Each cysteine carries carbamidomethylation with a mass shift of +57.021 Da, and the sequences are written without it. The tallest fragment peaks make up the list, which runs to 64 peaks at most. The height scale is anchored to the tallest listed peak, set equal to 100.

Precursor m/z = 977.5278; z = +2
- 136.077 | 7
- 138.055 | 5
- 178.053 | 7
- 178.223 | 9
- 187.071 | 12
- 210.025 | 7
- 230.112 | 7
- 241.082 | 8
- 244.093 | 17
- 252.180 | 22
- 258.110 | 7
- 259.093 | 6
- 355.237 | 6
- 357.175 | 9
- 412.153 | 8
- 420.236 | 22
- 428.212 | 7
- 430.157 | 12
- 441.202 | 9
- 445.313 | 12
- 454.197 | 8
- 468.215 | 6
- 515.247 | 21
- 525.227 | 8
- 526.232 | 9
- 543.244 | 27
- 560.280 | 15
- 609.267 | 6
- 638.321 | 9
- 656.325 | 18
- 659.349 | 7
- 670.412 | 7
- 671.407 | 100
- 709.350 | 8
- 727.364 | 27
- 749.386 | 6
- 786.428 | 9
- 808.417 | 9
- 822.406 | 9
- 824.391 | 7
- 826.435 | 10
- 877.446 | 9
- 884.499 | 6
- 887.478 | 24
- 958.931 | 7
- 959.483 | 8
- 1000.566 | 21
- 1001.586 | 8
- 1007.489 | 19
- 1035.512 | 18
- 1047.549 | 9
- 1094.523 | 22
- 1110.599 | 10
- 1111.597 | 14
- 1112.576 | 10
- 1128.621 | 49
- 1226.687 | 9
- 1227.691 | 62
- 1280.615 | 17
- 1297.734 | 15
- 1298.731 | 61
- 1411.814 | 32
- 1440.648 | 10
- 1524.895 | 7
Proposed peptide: DAGEGLLAVQITDPEGK(+8.01)PK(+8.01)
P(correct): 99%
Other possibilities: none in contention
Mods: a heavy SILAC label on K17 and a heavy SILAC label on K19; Calculated monoisotopic mass: 1953.0390 Da; Precursor error: +1.1 ppm; Cleavages seen: 13 of 18; Source protein: Filamin-A (FLNA, P21333); Position in protein: 1574-1592; Residues the ladder does not order: D1-A2, E4-G5, P14-E15, G16-K17, P18-K19
Interpreted peaks: 671.407: y6+, 1227.691: y11+, 1298.731: y12+, 1128.621: y10+, 1411.814: y13+, 727.364: b8+, 543.244: b6+, 887.478: y8+, 420.236: internal-PEGK(+8.01), 252.180: y2+, 1000.566: y9+, 515.247: a6+, 656.325: b7+, 244.093: b3+, 1111.597: y10-NH3+, 445.313: y4+, 187.071: b2+, 430.157: b5+, 826.435: b9+, 808.417: b9-H2O+, 638.321: b7-H2O+, 357.175: internal-GEGL, 786.428: y7+, 709.350: b8-H2O+, 525.227: b6-H2O+, 258.110: internal-AGE, 1524.895: y14+, 355.237: internal-GLLA, 884.499: y17++

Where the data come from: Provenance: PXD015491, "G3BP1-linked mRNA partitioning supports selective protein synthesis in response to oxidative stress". Material from Homo sapiens was analysed. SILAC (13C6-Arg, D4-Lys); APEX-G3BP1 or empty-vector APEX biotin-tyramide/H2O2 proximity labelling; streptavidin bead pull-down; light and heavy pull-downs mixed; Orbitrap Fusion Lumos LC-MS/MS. The sample: strain: PC-3; material: cells; extract: streptavidin pull-down of APEX-biotinylated proteins; silac mix: light empty-vector APEX control and heavy APEX-G3BP1. Digested with trypsin. Spectra from Orbitrap Fusion Lumos, fragmentation method HCD.